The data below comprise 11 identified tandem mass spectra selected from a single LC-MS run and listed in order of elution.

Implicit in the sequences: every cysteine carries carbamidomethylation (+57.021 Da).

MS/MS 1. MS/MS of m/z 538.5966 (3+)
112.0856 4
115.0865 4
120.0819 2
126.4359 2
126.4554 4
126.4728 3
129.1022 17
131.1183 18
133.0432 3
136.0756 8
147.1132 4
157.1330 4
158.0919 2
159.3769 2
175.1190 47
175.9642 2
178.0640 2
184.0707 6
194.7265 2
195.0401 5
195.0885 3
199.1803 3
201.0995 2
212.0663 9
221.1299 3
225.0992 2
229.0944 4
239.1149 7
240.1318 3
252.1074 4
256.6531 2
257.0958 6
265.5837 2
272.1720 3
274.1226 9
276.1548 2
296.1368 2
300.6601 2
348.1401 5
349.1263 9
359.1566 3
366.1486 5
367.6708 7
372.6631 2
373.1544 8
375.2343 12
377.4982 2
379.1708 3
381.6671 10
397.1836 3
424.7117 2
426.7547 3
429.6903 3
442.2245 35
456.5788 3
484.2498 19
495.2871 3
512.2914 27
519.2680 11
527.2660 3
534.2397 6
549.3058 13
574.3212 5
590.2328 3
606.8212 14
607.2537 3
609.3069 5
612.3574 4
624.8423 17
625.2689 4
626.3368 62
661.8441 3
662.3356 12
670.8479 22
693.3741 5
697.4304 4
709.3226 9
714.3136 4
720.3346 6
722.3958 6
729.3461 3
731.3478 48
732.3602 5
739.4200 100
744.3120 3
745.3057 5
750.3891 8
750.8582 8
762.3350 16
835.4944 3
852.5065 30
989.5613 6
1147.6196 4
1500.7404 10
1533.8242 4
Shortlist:
  RTFNPDNREPPDR, 0.90
Protein match: Involucrin repeat protein (SMACR_04816, A0A8S8ZXQ8)
Identified fragments: y1+ +R at 175.1190; y4+ +PPD at 484.2498; y7++ +NRE at 442.2245; y12++ at 729.3461; b4+ at 519.2680; b6+ +PD at 731.3478; b12++ at 720.3346; y1-NH3+ at 158.0919; b6-NH3+ at 714.3136; int(PDNREP) at 709.3226; R-NH3 immonium at 112.0856; F immonium at 120.0819
Probably co-isolated: NNHTGTHILNHSLR [z=3] - b2+ at 229.0944; y3+ at 375.2343; y4+ at 512.2914; b6+ at 625.2689; y5+ at 626.3368; y6+ at 739.4200; y7+ at 852.5065; y8+ at 989.5613

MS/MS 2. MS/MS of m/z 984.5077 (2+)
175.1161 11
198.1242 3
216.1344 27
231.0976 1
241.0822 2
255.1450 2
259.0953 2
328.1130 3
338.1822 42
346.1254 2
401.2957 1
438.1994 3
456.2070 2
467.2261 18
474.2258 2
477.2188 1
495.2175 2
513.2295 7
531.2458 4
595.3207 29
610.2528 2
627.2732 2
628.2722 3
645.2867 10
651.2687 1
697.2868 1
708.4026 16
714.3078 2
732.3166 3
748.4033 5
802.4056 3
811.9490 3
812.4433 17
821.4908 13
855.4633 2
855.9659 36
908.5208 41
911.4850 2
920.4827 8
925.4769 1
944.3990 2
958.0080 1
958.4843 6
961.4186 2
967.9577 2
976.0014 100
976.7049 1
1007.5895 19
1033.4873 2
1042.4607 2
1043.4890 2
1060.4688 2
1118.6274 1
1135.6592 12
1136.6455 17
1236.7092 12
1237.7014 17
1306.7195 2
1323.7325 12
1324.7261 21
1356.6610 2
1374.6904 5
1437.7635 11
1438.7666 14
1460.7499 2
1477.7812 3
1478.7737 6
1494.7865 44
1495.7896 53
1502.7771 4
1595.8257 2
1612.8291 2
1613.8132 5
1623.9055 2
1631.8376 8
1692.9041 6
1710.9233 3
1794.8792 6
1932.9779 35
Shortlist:
  EESKGNSTQVSLIKEYR, 0.99
Protein match: 14-3-3 domain-containing protein (SMACR_00625, A0A8S8ZRF9)
Identified fragments: y1+ +R at 175.1161; y2+ +Y at 338.1822; y3+ +E at 467.2261; y4+ +K at 595.3207; y5+ +I at 708.4026; y6+ +L at 821.4908; y7+ +S at 908.5208; y8+ +V at 1007.5895; y9+ +Q at 1135.6592; y10+ +T at 1236.7092; y11+ +S at 1323.7325; y12+ +N at 1437.7635; y13+ +G at 1494.7865; y14++ +K at 811.9490; y15++ +S at 855.4633; b2+ +EE at 259.0953; b3+ +S at 346.1254; b4+ +K at 474.2258; b5+ +G at 531.2458; b6+ +N at 645.2867; b7+ +S at 732.3166; b9+ +TQ at 961.4186; y9-NH3+ at 1118.6274; y11-NH3+ at 1306.7195; y13-NH3+ at 1477.7812; y15-NH3+ at 1692.9041; y16-NH3++ at 911.4850; b2-H2O+ at 241.0822; b3-H2O+ at 328.1130; b4-H2O+ at 456.2070; b5-H2O+ at 513.2295; b6-H2O+ at 627.2732; b7-H2O+ at 714.3078; b9-NH3+ at 944.3990; b13-NH3+ at 1356.6610; b15-H2O+ at 1612.8291; b15-NH3+ at 1613.8132; a2+ at 231.0976; precursor-NH3++ at 976.0014; int(SK-H2O) at 198.1242; int(SK) at 216.1344; y12+ M+1 at 1438.7666; y13+ M+1 at 1495.7896

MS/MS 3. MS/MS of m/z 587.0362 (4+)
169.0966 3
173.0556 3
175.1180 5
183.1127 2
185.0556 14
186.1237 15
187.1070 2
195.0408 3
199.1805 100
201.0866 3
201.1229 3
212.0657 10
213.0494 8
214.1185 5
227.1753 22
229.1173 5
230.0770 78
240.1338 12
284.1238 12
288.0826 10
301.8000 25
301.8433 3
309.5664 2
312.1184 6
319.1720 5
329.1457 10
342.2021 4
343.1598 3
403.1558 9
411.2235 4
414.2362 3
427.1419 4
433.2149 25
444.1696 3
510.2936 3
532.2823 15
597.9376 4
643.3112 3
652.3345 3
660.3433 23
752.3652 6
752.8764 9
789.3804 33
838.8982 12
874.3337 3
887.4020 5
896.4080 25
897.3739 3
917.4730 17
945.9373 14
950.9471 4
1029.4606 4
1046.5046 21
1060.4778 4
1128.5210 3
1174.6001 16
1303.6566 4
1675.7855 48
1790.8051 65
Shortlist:
  LLDNVDGDAEEKEKEQVNGSR, 0.99
Protein match: Coatomer subunit beta (SMACR_07343, A0A8S8ZH61)
Identified fragments: y1+ +R at 175.1180; y3+ +GS at 319.1720; y4+ +N at 433.2149; y5+ +V at 532.2823; y6+ +Q at 660.3433; y7+ +E at 789.3804; y8+ +K at 917.4730; y9+ +E at 1046.5046; y10+ +K at 1174.6001; y11+ +E at 1303.6566; y11++ at 652.3345; y13++ +AE at 752.3652; y15+ +GD at 1675.7855; y16+ +D at 1790.8051; b2+ +LL at 227.1753; b3+ +D at 342.2021; y6-NH3+ at 643.3112; y16-NH3++ at 887.4020; b9-NH3+ at 896.4080; a2+ at 199.1805; int(DG) at 173.0556; int(NV-CO) at 186.1237; int(AE) at 201.0866; int(LD-CO) at 201.1229; int(NV) at 214.1185; int(LD) at 229.1173; int(DN) at 230.0770; int(DGD) at 288.0826; int(DNV) at 329.1457; int(LDN) at 343.1598; int(DNVD) at 444.1696

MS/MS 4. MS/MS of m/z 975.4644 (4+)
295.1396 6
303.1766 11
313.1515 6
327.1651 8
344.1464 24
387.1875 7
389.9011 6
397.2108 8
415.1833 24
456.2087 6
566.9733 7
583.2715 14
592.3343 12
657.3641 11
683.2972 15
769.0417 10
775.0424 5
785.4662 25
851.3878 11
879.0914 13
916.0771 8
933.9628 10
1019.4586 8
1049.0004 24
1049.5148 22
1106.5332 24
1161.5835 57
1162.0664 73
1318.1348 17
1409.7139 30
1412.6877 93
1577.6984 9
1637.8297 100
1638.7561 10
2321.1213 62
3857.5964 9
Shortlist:
  LDDAPAPQAQEEPSQPQTETQPQPQTEGDKPKEQR, 0.90
Protein match: tRNA-dihydrouridine(47) synthase [NAD(P)(+)] (SMACR_05742, A0A8S8ZJN4)
Identified fragments: y2+ +QR at 303.1766; y5+ +PKE at 657.3641; y6+ +K at 785.4662; y12+ at 1412.6877; y14+ +PQ at 1637.8297; y16++ +TQ at 933.9628; y18++ +TE at 1049.0004; y20++ +PQ at 1161.5835; b3+ +LDD at 344.1464; b4+ +A at 415.1833; b6+ +PA at 583.2715; b15+ at 1577.6984; a4+ at 387.1875; int(PSQ-H2O) at 295.1396; int(PSQ) at 313.1515; int(PQT) at 327.1651; int(PQTE) at 456.2087; int(PQAQEE) at 683.2972

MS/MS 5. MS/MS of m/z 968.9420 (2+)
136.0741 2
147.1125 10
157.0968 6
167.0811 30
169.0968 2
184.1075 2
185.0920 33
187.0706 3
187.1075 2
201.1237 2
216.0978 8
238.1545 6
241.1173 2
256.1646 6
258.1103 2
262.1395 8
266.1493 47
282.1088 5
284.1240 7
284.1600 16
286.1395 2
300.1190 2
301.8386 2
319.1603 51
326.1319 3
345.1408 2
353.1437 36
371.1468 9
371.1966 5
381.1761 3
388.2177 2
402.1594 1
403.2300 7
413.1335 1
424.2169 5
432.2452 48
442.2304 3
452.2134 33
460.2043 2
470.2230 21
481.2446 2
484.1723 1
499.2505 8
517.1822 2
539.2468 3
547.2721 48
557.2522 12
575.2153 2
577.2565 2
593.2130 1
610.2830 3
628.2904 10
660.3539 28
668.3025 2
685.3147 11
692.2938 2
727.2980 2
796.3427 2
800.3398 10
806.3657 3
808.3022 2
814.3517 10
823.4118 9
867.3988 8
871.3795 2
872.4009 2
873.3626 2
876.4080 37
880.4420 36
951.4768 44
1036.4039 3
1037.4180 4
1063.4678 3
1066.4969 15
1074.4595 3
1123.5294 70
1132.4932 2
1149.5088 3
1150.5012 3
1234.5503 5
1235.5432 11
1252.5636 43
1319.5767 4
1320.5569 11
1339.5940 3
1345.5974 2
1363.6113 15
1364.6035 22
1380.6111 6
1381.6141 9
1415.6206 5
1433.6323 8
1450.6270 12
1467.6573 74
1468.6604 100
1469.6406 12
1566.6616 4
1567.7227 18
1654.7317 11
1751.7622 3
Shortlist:
  ADPSVSQEGDAGYIDIGDK, 0.99
Protein match: Ubiquitin carboxyl-terminal hydrolase (SMACR_02561, A0A8S8ZF61)
Identified fragments: y1+ +K at 147.1125; y2+ +D at 262.1395; y3+ +G at 319.1603; y4+ +I at 432.2452; y5+ +D at 547.2721; y6+ +I at 660.3539; y7+ +Y at 823.4118; y8+ +G at 880.4420; y9+ +A at 951.4768; y10+ +D at 1066.4969; y11+ +G at 1123.5294; y12+ +E at 1252.5636; y13+ +Q at 1380.6111; y14+ +S at 1467.6573; b2+ +AD at 187.0706; b3+ +P at 284.1240; b5+ +SV at 470.2230; b6+ +S at 557.2522; b7+ +Q at 685.3147; b8+ +E at 814.3517; b9+ +G at 871.3795; y12-H2O+ at 1234.5503; y12-NH3+ at 1235.5432; y13-NH3+ at 1363.6113; y14-NH3+ at 1450.6270; y17-NH3++ at 867.3988; b4-H2O+ at 353.1437; b5-H2O+ at 452.2134; b6-H2O+ at 539.2468; b8-H2O+ at 796.3427; a5+ at 442.2304; int(PS-CO) at 157.0968; int(PS-H2O) at 167.0811; int(SV-H2O) at 169.0968; int(PS) at 185.0920; int(SV) at 187.1075; int(SQ) at 216.0978; int(QE) at 258.1103; int(PSV-H2O) at 266.1493; int(DPS-H2O) at 282.1088; int(PSV) at 284.1600; int(DIG) at 286.1395; int(DPS) at 300.1190; int(SQE) at 345.1408; int(SQEG) at 402.1594; int(PSVSQ) at 499.2505; int(PSVSQE) at 628.2904; Y immonium at 136.0741; y13-NH3+ M+1 at 1364.6035; y13+ M+1 at 1381.6141; y14+ M+1 at 1468.6604

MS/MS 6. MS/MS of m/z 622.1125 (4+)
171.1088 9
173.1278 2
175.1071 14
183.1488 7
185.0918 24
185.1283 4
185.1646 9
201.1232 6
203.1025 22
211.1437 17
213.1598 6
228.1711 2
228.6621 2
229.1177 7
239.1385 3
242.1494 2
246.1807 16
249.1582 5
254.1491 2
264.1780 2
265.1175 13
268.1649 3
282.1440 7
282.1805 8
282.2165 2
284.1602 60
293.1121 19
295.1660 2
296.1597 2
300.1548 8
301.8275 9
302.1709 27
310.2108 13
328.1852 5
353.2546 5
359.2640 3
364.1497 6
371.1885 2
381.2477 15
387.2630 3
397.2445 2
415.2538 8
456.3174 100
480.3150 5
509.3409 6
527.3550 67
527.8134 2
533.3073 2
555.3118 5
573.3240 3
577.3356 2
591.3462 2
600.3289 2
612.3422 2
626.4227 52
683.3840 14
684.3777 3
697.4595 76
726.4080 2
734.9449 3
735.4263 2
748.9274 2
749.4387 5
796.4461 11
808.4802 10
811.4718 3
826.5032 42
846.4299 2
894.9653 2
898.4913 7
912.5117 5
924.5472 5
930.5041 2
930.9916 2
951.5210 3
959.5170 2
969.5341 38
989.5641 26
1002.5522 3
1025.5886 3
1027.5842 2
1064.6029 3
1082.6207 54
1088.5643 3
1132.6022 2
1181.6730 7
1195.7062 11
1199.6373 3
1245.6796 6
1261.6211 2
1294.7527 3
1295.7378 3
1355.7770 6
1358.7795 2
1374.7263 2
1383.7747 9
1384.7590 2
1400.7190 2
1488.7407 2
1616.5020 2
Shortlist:
  TTVLGTKPSKADIAIYEAVAPLVK, 0.99
Protein match: tRNA-binding domain-containing protein (SMACR_01042, A0A8S8ZTN3)
Identified fragments: y2+ +VK at 246.1807; y3+ +L at 359.2640; y4+ +P at 456.3174; y4++ at 228.6621; y5+ +A at 527.3550; y5++ at 264.1780; y6+ +V at 626.4227; y7+ +A at 697.4595; y8+ +E at 826.5032; y9+ +Y at 989.5641; b2+ +TT at 203.1025; b3+ +V at 302.1709; b4+ +L at 415.2538; b6+ +GT at 573.3240; b12++ at 600.3289; b14+ +IA at 1383.7747; b15++ +I at 748.9274; b18++ +YEA at 930.5041; y2-H2O+ at 228.1711; y13-NH3+ at 1384.7590; y20-NH3++ at 1027.5842; b2-H2O+ at 185.0918; b3-H2O+ at 284.1602; b4-H2O+ at 397.2445; b6-H2O+ at 555.3118; b14-H2O++ at 683.3840; a2+ at 175.1071; int(TV-CO) at 173.1278; int(PL-CO) at 183.1488; int(IA) at 185.1283; int(VL-CO) at 185.1646; int(TV) at 201.1232; int(PL) at 211.1437; int(VL) at 213.1598; int(DI) at 229.1177; int(AVA) at 242.1494; int(YE-CO) at 265.1175; int(VAP) at 268.1649; int(APL) at 282.1805; int(YE) at 293.1121; int(ADI) at 300.1548; int(PLV) at 310.2108; int(YEA) at 364.1497; int(ADIA) at 371.1885; int(VAPL) at 381.2477

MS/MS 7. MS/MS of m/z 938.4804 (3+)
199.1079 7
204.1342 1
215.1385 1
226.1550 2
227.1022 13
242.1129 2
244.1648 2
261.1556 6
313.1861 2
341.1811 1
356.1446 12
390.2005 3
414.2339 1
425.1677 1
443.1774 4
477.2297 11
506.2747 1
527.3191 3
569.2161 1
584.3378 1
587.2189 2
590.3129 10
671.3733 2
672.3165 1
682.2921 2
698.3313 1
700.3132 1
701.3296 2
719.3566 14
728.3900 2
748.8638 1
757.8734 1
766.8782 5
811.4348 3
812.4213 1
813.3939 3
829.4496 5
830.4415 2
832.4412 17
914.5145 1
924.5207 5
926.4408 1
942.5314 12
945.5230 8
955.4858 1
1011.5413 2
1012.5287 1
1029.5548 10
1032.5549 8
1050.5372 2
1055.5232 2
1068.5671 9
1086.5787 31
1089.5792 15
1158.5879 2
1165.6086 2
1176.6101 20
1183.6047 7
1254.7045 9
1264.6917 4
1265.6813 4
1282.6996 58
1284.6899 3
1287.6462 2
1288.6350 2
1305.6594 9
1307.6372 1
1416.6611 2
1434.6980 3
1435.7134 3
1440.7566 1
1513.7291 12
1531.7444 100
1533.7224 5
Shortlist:
  KGDLLGSGTISGPVPEESGSLLELSEGGK, 0.90
Protein match: Fumarylacetoacetase (SMACR_03257, A0A8S9A425)
Identified fragments: y2+ +GK at 204.1342; y3+ +G at 261.1556; y4+ +E at 390.2005; y5+ +S at 477.2297; y6+ +L at 590.3129; y7+ +E at 719.3566; y8+ +L at 832.4412; y9+ +L at 945.5230; y10+ +S at 1032.5549; y11+ +G at 1089.5792; y12+ +S at 1176.6101; y13+ +E at 1305.6594; y14+ +E at 1434.6980; y15+ +P at 1531.7444; b4+ at 414.2339; b5+ +L at 527.3191; b6+ +G at 584.3378; b7+ +S at 671.3733; b8+ +G at 728.3900; b9+ +T at 829.4496; b10+ +I at 942.5314; b11+ +S at 1029.5548; b12+ +G at 1086.5787; b14+ +PV at 1282.6996; y12-H2O+ at 1158.5879; y13-H2O+ at 1287.6462; y13-NH3+ at 1288.6350; y15-H2O+ at 1513.7291; y15-NH3++ at 757.8734; b4-NH3++ at 199.1079; b9-H2O+ at 811.4348; b9-NH3+ at 812.4213; b10-H2O+ at 924.5207; b11-H2O+ at 1011.5413; b11-NH3+ at 1012.5287; b11-H2O++ at 506.2747; b12-H2O+ at 1068.5671; b13-H2O+ at 1165.6086; b14-H2O+ at 1264.6917; b14-NH3+ at 1265.6813; b20-NH3++ at 926.4408; a14+ at 1254.7045; int(TI) at 215.1385; int(PE) at 227.1022; int(SGP) at 242.1129; int(SGPV) at 341.1811; int(PEE) at 356.1446; int(PEES) at 443.1774; y14+ M+1 at 1435.7134

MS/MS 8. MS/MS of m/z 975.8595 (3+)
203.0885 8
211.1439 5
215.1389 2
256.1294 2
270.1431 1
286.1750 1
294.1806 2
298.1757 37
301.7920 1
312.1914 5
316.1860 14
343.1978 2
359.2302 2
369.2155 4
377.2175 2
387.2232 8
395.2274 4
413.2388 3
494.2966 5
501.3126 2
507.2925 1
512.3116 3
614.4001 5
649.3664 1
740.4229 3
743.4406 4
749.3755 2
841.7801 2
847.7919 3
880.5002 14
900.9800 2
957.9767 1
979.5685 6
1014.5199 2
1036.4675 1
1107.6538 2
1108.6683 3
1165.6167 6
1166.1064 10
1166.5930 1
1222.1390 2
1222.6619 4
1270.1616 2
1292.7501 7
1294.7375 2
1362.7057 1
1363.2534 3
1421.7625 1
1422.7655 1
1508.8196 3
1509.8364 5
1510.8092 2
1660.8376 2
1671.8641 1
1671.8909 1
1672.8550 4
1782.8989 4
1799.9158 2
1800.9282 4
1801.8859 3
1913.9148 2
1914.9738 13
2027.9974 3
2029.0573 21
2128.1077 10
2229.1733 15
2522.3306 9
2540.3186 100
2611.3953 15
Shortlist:
  TTLAPLTTVIDQYSEGQKVHELNVIR, 0.99
Protein match: Biotin carboxylase (SMACR_09567, A0A8S8ZG96)
Identified fragments: y4+ at 501.3126; y5+ +L at 614.4001; y6+ +E at 743.4406; y7+ +H at 880.5002; y8+ +V at 979.5685; y9+ +K at 1107.6538; y11+ +GQ at 1292.7501; y12+ +E at 1421.7625; y13+ +S at 1508.8196; y14+ +Y at 1671.8909; y15+ +Q at 1799.9158; y16+ +D at 1914.9738; y16++ at 957.9767; y17++ +I at 1014.5199; b3+ +TTL at 316.1860; b4+ +A at 387.2232; b23++ at 1270.1616; y15-NH3+ at 1782.8989; y22-NH3+ at 2522.3306; b3-H2O+ at 298.1757; b4-H2O+ at 369.2155; b16-H2O+ at 1672.8550; b17-H2O+ at 1800.9282; b17-NH3+ at 1801.8859; b19-NH3+ at 2029.0573; a4+ at 359.2302; int(PL) at 211.1439; int(TL) at 215.1389; int(TLA) at 286.1750; int(PLT-H2O) at 294.1806; int(PLT) at 312.1914; int(PLTT) at 413.2388; y12+ M+1 at 1422.7655

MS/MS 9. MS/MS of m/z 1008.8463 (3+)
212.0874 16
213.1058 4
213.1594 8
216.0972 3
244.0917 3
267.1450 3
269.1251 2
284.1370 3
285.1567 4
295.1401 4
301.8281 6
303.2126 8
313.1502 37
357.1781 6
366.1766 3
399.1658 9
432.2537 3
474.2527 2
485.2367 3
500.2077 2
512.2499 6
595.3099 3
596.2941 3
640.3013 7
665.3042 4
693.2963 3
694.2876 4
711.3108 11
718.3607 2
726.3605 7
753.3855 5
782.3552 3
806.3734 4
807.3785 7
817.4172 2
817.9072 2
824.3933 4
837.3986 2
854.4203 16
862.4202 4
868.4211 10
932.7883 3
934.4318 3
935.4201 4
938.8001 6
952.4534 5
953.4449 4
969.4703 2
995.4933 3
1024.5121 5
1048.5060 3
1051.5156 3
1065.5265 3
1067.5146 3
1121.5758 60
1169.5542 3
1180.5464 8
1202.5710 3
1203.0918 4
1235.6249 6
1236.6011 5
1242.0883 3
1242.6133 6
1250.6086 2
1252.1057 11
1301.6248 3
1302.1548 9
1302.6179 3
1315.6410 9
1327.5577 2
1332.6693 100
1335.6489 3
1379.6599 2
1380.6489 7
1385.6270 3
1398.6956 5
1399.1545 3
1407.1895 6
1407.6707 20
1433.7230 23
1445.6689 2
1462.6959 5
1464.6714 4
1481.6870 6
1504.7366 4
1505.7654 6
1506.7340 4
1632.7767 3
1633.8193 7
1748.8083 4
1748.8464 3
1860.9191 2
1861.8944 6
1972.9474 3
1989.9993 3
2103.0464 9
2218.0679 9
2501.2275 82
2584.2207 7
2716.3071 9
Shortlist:
  VLPNTPWDIQLDQATPNPGIQMYEKR, 0.99
Protein match: glucokinase (SMACR_01265, A0A8S8ZXR2)
Identified fragments: y2+ +KR at 303.2126; y3+ +E at 432.2537; y4+ +Y at 595.3099; y5+ +M at 726.3605; y6+ +Q at 854.4203; y8+ +GI at 1024.5121; y9+ +P at 1121.5758; y10+ +N at 1235.6249; y11+ +P at 1332.6693; y12+ +T at 1433.7230; y13+ +A at 1504.7366; y16+ +LDQ at 1860.9191; y21++ at 1250.6086; b2+ +VL at 213.1594; y6-NH3+ at 837.3986; y11-NH3+ at 1315.6410; y21-NH3++ at 1242.0883; y22-NH3+ at 2584.2207; int(NPG) at 269.1251; int(PNT-H2O) at 295.1401; int(PNT) at 313.1502; int(DIQ) at 357.1781; int(PNPG) at 366.1766; int(PWD) at 399.1658; int(QLDQ) at 485.2367; int(PWDI) at 512.2499; int(PNTPWD) at 711.3108; int(PWDIQL) at 753.3855

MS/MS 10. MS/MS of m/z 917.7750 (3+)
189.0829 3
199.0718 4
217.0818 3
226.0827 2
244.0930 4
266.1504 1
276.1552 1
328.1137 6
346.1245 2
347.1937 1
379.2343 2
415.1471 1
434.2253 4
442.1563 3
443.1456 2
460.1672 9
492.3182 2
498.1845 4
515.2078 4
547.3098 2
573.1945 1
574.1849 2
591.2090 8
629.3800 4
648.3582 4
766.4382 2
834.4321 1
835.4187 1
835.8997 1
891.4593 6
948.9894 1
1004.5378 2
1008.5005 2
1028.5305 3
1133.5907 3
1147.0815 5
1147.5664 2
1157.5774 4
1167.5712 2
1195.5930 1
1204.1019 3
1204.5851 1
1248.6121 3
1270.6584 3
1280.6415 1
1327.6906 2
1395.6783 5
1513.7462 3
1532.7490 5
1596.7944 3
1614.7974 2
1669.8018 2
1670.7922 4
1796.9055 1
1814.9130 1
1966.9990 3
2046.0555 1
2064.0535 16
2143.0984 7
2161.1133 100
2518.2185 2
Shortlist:
  DTENMPPALLHHFDEIGWTLSAEK, 0.99
Protein match: Metallo-beta-lactamase domain-containing protein (SMACR_07719, A0A8S8ZB48)
Identified fragments: y2+ +EK at 276.1552; y3+ +A at 347.1937; y4+ +S at 434.2253; y5+ +L at 547.3098; y6+ +T at 648.3582; y7+ +W at 834.4321; y8+ +G at 891.4593; y9+ +I at 1004.5378; y10+ +E at 1133.5907; y11+ +D at 1248.6121; y12+ +F at 1395.6783; y13+ +H at 1532.7490; y14+ +H at 1669.8018; y17+ +ALL at 1966.9990; y18+ +P at 2064.0535; y19+ +P at 2161.1133; b2+ +DT at 217.0818; b3+ +E at 346.1245; b4+ +N at 460.1672; b5+ +M at 591.2090; y18-H2O+ at 2046.0555; y19-H2O+ at 2143.0984; y22-NH3+ at 2518.2185; b2-H2O+ at 199.0718; b3-H2O+ at 328.1137; b4-H2O+ at 442.1563; b4-NH3+ at 443.1456; b5-H2O+ at 573.1945; b5-NH3+ at 574.1849; int(EN-H2O) at 226.0827; int(EN) at 244.0930; int(PPA) at 266.1504; int(PPAL) at 379.2343; int(PPALL) at 492.3182; int(PPALLH) at 629.3800; y14+ M+1 at 1670.7922

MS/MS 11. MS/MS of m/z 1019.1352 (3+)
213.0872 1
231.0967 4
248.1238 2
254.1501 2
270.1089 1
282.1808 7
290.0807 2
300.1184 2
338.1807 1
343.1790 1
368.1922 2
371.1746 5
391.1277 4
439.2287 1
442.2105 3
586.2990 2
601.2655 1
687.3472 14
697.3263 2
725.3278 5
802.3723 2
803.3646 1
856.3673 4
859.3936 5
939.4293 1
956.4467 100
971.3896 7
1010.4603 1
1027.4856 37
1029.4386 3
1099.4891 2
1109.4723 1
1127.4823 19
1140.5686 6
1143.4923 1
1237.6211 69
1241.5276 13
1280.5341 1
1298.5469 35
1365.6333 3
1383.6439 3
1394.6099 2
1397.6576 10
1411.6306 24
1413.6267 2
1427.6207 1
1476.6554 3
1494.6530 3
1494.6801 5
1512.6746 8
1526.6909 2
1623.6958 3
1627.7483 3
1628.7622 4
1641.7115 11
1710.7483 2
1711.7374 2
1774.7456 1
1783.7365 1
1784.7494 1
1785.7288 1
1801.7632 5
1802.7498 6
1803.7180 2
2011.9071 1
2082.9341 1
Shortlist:
  QLESFHMDGVNGITECPIAPGDTFTYR, 0.99
Protein match: Multicopper oxidase (SMACR_03042, A0A8S8ZTW7)
Identified fragments: y2+ +YR at 338.1807; y3+ +T at 439.2287; y4+ +F at 586.2990; y5+ +T at 687.3472; y6+ +D at 802.3723; y7+ +G at 859.3936; y8+ +P at 956.4467; y9+ +A at 1027.4856; y10+ +I at 1140.5686; y11+ +P at 1237.6211; y12+ +C at 1397.6576; y13+ +E at 1526.6909; y14+ +T at 1627.7483; y8-NH3+ at 939.4293; y9-NH3+ at 1010.4603; b6-NH3+ at 725.3278; b7-NH3+ at 856.3673; b8-NH3+ at 971.3896; b10-NH3+ at 1127.4823; b11-NH3+ at 1241.5276; b12-NH3+ at 1298.5469; b13-NH3+ at 1411.6306; b14-NH3+ at 1512.6746; b15-NH3+ at 1641.7115; b16-NH3+ at 1801.7632; b19-NH3+ at 2082.9341; int(TE-H2O) at 213.0872; int(TE) at 231.0967; int(PGD) at 270.1089; int(PIA) at 282.1808; int(EC) at 290.0807; int(CPI) at 371.1746; int(TEC) at 391.1277; int(CPIA) at 442.2105; y14+ M+1 at 1628.7622

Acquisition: Taxon: Sordaria macrospora. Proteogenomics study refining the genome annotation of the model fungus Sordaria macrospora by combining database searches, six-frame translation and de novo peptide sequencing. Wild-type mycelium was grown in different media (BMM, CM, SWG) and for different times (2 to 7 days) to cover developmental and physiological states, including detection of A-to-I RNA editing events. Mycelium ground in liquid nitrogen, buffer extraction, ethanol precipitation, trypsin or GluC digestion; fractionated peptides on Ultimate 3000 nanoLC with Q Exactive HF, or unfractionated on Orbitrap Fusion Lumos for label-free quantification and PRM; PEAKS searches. Recorded for this sample: strain: R19027 (wild type); genotype: wild type; genome: PRJNA391581; material: mycelium; time: 7 days; medium: BMM liquid medium; method: trypsin digestion, pH 8. Peptides were produced with trypsin as the protease.